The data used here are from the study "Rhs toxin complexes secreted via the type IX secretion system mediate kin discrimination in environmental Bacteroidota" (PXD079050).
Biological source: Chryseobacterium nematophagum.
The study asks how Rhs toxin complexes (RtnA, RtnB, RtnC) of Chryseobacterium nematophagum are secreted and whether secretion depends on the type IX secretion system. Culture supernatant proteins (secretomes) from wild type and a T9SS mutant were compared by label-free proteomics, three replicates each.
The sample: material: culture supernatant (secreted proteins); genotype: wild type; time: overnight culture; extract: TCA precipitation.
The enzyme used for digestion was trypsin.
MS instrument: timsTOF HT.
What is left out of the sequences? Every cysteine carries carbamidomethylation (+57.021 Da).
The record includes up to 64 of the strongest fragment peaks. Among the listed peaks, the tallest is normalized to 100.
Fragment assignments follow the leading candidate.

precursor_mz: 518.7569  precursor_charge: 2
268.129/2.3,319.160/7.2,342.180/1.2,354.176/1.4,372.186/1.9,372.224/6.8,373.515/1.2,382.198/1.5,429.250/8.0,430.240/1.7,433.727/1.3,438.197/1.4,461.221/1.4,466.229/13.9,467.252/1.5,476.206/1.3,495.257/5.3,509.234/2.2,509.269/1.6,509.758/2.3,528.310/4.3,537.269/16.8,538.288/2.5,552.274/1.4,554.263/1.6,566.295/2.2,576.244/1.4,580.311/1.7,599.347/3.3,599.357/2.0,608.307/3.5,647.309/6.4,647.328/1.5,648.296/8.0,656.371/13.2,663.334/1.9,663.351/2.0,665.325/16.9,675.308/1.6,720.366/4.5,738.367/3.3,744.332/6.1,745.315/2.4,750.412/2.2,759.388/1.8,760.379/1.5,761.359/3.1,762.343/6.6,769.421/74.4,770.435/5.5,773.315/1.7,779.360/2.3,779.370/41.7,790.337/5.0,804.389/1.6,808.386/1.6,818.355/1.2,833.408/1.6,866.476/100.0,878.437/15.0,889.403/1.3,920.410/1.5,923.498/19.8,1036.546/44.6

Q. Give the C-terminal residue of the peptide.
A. Lysine (K)

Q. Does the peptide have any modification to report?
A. No reportable modification.

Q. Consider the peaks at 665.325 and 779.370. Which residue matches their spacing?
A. The spacing of 114.045 matches asparagine (N), whose residue mass is 114.043.

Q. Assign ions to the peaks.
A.
319.160: y3
354.176: b4-H2O
372.186: b4
466.229: y4
509.758: precursor-H2O++
537.269: y5
554.263: b6-NH3
647.309: y6-H2O
648.296: y6-NH3
665.325: y6
761.359: y7-H2O
762.343: y7-NH3
779.370: y7
878.437: y8

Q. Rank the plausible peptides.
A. GTVNQAFDGK (prob. 99%)

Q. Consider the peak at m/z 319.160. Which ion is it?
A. What appears at m/z 319.160 is y3, namely the last 3 residues (DGK), charge 1+.

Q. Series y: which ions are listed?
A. y3, y4, y5, y6, y7 and y8.